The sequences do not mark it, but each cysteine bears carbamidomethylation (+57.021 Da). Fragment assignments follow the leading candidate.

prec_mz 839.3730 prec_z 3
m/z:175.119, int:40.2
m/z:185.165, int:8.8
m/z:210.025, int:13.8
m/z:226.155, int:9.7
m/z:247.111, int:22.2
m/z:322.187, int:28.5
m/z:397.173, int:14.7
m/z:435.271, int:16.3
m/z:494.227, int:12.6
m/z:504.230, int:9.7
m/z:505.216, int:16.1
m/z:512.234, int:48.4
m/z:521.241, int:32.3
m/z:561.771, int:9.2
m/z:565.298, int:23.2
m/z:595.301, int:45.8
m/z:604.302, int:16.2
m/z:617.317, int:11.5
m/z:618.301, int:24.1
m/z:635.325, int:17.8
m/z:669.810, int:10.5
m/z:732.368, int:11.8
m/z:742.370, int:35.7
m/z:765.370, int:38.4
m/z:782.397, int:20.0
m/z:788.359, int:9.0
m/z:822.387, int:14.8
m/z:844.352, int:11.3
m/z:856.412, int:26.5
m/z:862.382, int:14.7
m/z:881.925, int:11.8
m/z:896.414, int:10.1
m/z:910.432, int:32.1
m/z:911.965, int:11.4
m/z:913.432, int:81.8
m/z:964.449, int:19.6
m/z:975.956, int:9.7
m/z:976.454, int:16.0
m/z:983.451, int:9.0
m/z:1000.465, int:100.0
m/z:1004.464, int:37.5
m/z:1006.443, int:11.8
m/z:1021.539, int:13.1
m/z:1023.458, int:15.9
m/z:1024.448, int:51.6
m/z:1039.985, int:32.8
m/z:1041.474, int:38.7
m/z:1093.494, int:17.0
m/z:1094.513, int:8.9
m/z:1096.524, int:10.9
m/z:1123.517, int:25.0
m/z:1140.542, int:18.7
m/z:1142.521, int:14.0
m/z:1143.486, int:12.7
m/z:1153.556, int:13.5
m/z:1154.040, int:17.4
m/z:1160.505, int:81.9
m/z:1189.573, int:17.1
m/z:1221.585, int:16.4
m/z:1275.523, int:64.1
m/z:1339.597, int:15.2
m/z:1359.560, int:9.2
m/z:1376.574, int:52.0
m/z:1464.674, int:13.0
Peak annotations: 175.12 y1, 322.19 y2, 435.27 y3, 595.30 y4, 742.37 y5, 856.41 y6, 913.43 y7, 1000.47 y8, 1160.51 y9, 1275.52 y10, 1376.57 y11, 635.33 b5, 782.40 b6, 1041.47 b9, 521.24 b9++, 1140.54 b10, 896.41 y7-NH3, 504.23 b4-H2O, 505.22 b4-NH3, 617.32 b5-H2O, 618.30 b5-NH3, 765.37 b6-NH3, 822.39 b7-NH3, 1023.46 b9-H2O, 1024.45 b9-NH3, 512.23 b9-H2O++, 1123.52 b10-NH3, 561.77 b10-H2O++, 1339.60 b12-NH3, 669.81 b12-H2O++
Leading candidate: QQQHLFGSN[+0.9840]VTDCSGNFCLFR (prob. 99%)
Mods: deamidation on N9; Elemental formula: C107H158N32O35S2; Calculated mass: 2515.1009 Da; Explained intensity: 66%; Bond coverage: 14 of 20; Source protein: Serotransferrin (TF, P02787); Position in protein: 622-642

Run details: Taxonomy: Homo sapiens. Sample conditions: material: lung tissue; clinical group: lung adenocarcinoma tumor; method: nanoLC-MS/MS, Q Exactive Plus, data-dependent, label-free. Protein cleavage by trypsin. Fragmented by HCD.